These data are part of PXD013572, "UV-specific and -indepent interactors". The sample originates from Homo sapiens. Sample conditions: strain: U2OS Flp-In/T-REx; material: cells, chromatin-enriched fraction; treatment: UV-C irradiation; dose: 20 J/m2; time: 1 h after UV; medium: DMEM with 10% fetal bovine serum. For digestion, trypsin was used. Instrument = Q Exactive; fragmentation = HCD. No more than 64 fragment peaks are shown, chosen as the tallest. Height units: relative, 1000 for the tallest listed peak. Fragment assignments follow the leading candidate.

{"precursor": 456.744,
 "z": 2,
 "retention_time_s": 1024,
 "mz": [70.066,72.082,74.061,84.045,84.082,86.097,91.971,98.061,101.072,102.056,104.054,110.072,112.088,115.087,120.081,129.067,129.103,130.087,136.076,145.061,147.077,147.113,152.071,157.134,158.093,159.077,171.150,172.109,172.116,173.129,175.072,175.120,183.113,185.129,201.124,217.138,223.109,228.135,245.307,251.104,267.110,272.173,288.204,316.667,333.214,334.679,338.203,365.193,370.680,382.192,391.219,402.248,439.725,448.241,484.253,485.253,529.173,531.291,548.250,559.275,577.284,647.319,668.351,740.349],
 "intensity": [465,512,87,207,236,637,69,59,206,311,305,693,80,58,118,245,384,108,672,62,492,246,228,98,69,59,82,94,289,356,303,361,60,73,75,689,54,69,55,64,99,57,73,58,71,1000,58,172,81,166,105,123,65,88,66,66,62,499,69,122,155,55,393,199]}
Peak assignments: 175.120 = y1 | 288.204 = y2 | 402.248 = y3 | 531.291 = y4 | 668.351 = y5 | 334.679 = y5^2 | 391.219 = y6^2 | 382.192 = b3 | 158.093 = y1-NH3 | 217.138 = a2 | 84.045 = immonium E-H2O | 86.097 = immonium L/I | 102.056 = immonium E | 104.054 = immonium M | 110.072 = immonium H | 112.088 = immonium R-NH3
Match: MIHENLR (prob. 0.99)
Share of listed intensity explained: 43%
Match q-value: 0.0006
Protein match: Nucleolus and neural progenitor protein (NEPRO, Q6NW34)
Residues: 522-528